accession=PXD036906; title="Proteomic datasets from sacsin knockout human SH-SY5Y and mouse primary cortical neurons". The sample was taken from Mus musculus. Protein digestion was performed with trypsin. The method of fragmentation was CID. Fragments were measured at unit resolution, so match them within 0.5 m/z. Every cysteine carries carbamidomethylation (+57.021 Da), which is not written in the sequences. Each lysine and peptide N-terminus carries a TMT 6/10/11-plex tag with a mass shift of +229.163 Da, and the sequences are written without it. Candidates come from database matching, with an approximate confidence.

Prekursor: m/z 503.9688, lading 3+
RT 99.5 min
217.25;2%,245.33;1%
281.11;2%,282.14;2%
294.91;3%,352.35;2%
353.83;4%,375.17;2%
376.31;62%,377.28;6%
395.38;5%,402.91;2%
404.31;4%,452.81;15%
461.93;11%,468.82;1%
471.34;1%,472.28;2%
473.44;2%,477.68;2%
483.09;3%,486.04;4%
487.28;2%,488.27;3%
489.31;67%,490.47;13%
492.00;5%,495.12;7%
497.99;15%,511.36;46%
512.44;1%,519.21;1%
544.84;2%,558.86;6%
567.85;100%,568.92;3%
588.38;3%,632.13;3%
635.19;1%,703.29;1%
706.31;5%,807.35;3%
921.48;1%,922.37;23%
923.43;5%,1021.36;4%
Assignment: LEYATDVLK
Confidence: 0.99
Chemical formula: C64[13C]8H118N12[15N]2O20
Calculated monoisotopic mass: 1508.8856 Da
Intensity explained: 87%
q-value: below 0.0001
Neutral mass: 1508.885 Da
Explained peaks:
* 567.85 = b_8^2
* 489.31 = y_2
* 376.31 = y_1
* 511.36 = b_7^2
* 922.37 = b_6
* 452.81 = b_6-H2O^2
* 497.99 = precursor-H2O^3
* 490.47 = y_2 iso1
* 461.93 = b_6^2
* 558.86 = b_8-H2O^2
* 377.28 = y_1 iso1
* 706.31 = b_4
* 923.43 = b_6 iso1
* 395.38 = b_5-H2O^2
* 404.31 = b_5^2
* 1021.36 = b_7
* 353.83 = b_4^2
* 807.35 = b_5
* 588.38 = y_3
* 402.91 = y_5^2